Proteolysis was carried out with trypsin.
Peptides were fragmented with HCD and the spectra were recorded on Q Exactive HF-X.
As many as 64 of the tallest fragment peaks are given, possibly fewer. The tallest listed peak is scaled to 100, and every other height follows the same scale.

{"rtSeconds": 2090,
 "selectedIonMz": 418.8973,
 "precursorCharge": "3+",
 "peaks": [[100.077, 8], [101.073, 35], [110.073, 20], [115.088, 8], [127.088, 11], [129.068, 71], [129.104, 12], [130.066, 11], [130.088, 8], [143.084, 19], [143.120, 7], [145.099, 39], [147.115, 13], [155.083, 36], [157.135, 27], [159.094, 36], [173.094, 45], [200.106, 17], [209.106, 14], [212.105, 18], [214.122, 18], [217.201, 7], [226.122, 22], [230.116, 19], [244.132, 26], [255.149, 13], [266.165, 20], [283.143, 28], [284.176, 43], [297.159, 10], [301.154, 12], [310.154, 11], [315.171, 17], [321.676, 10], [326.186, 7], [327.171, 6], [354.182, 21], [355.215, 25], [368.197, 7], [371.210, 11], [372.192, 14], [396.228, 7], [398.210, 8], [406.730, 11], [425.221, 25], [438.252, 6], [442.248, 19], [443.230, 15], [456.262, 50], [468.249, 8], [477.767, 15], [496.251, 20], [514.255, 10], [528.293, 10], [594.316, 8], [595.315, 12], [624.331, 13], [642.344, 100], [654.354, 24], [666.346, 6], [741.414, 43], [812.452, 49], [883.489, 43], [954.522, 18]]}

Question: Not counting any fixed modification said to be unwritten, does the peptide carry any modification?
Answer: No reportable modification.

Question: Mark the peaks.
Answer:
  147.12 y1
  284.18 y2
  355.22 y3
  456.26 y4
  642.34 y5
  321.68 y5^2
  741.41 y6
  371.21 y6^2
  812.45 y7
  406.73 y7^2
  883.49 y8
  442.25 y8^2
  954.52 y9
  477.77 y9^2
  528.29 y10^2
  129.07 b2
  200.11 b3
  301.15 b4
  372.19 b5
  443.23 b6
  129.10 y1-18
  130.09 y1-17
  266.17 y2-18
  438.25 y4-18
  624.33 y5-18
  283.14 b4-18
  354.18 b5-18
  425.22 b6-18
  101.07 a2
  115.09 int. AA-28
  143.08 int. AA
  145.10 int. AT-28
  155.08 int. AT-18
  173.09 int. AT
  209.11 int. AH
  212.11 int. GAT-18
  214.12 int. AAA
  226.12 int. ATA-18
  230.12 int. GAT
  244.13 int. ATA
  310.15 int. TAH
  315.17 int. ATAA
  110.07 immonium H
  159.09 immonium W

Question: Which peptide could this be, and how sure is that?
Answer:
  AGATAAAVWTAHK (0.99)

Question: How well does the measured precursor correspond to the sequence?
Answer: That is an error of +14.6 ppm, since the calculated m/z is 418.8912.

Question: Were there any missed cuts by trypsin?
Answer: The peptide contains none.